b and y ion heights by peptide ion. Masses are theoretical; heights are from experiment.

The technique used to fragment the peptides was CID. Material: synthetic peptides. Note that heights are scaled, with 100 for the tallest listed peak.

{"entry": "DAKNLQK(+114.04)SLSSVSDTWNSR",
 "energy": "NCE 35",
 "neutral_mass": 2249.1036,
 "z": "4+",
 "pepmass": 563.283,
 "mz_array": [175.119,187.071,188.601,215.108,262.151,271.650,281.640,304.835,315.166,332.164,333.845,335.680,371.540,376.194,389.678,400.551,429.209,433.194,456.749,462.584,482.728,491.595,500.265,526.244,527.594,529.937,542.293,556.807,563.620,569.760,600.323,607.974,626.302,643.839,645.989,663.321,669.818,670.352,688.687,692.671,693.373,712.366,736.889,778.348,790.887,794.402,844.926,854.916,865.380,912.490,937.966],
 "intensity_array": [6,7,2,2,16,3,10,3,4,20,2,12,5,79,19,5,9,40,70,28,14,33,15,25,6,96,44,18,2,2,23,5,72,50,10,33,13,37,10,7,100,9,55,23,3,40,59,2,24,3,2],
 "assignment": ["y1+","b2+","y3++","b4++","y2+","b5++","y4++","b7+++","b3+","y5++","b8+++","b6++","b9+++","y3+","y6++","b10+++","b4+","y7++","b7++","b12+++","y8++","b13+++","b8++","y9++","y13+++","b14+++","b5+","b9++","b15+++","y10++","b10++","y15+++","y11++","b11++","y16+++","y5+","y12++","b6+","y17+++","b18+++","b12++","y18+++","b13++","y6+","y13++","b14++","b15++","y14++","y7+","b7+","b16++"]}

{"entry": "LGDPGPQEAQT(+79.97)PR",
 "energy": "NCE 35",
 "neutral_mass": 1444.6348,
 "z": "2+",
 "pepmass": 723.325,
 "mz_array": [272.172,440.214,453.186,455.195,503.721,532.232,581.244,638.272,652.281,665.325,666.783,781.324,794.368,865.405,993.464,1006.435,1063.457],
 "intensity_array": [17,3,3,2,4,19,100,9,7,6,3,2,3,3,4,5,2],
 "assignment": ["y2+","b5+","y3+","y7++","y8++","y9++","y4+","y11++","y5+","b7+","y12++","y6+","b8+","b9+","b10+","y8+","y9+"]}

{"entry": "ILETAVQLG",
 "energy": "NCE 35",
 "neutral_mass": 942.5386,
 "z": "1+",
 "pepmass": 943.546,
 "mz_array": [528.303,588.335,627.371,717.378,755.430,830.462,868.514],
 "intensity_array": [7,2,23,2,37,2,100],
 "assignment": ["b5+","y6+","b6+","y7+","b7+","y8+","b8+"]}

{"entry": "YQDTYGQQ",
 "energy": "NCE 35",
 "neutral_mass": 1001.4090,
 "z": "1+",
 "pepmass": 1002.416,
 "mz_array": [292.129,332.156,407.156,495.220,508.204,596.267,671.267,711.294,728.289,839.353,856.347],
 "intensity_array": [3,4,12,27,6,16,43,28,18,32,100],
 "assignment": ["b2+","y3+","b3+","y4+","b4+","y5+","b5+","y6+","b6+","y7+","b7+"]}

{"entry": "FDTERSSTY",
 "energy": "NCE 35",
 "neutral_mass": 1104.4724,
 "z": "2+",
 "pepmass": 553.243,
 "mz_array": [182.081,263.103,283.129,364.150,371.672,412.183,422.196,457.193,462.707,493.193,613.294,649.294,736.326,742.337,823.358,843.384,924.406,958.411],
 "intensity_array": [40,35,30,8,2,2,15,10,100,8,20,22,12,15,43,83,80,8],
 "assignment": ["y1+","b2+","y2+","b3+","y6++","b7++","y7++","y4+","b8++","b4+","y5+","b5+","b6+","y6+","b7+","y7+","b8+","y8+"]}

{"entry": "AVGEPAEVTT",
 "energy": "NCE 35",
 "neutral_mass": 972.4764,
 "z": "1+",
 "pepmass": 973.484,
 "mz_array": [525.267,617.314,654.309,746.357,753.378,803.378,854.425],
 "intensity_array": [5,51,31,2,100,13,47],
 "assignment": ["b6+","y6+","b7+","y7+","b8+","y8+","b9+"]}